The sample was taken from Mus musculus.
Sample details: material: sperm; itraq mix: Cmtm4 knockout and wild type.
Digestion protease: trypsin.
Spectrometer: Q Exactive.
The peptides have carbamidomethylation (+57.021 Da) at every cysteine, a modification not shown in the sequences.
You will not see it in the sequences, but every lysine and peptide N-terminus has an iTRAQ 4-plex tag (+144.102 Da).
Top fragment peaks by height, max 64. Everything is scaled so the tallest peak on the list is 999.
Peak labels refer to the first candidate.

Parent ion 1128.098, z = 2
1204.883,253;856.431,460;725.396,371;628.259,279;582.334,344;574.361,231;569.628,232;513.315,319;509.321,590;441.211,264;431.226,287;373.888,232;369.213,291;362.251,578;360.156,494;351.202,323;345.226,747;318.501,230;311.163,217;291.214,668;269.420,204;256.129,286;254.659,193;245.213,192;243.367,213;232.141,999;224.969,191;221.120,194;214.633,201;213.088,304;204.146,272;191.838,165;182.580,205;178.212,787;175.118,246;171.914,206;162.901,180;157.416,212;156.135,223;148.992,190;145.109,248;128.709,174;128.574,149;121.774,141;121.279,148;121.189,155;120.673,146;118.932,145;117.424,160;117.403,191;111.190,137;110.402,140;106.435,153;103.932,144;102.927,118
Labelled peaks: 291.21 = y1 +K, 362.25 = y2 +A, 509.32 = y3 +F, 725.40 = y5 +TD, 856.43 = y6 +M, 232.14 = b1 +S, 345.23 = b2 +L, 513.32 = b4 +PA, 582.33 = b5-H2O, 204.15 = a1, 256.13 = int. PAS, 360.16 = int. PDF, 369.21 = int. LPAS, 145.11 = cleaved tag
Assignment: SLPASLVEPDFVMTDFAK
Match probability: 0.90
Modified residues: only the fixed ones | Elemental formula: C98[13C]6H163N21[15N]2O30S | Bond coverage: 8 of 17 | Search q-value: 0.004 | Species: Mus musculus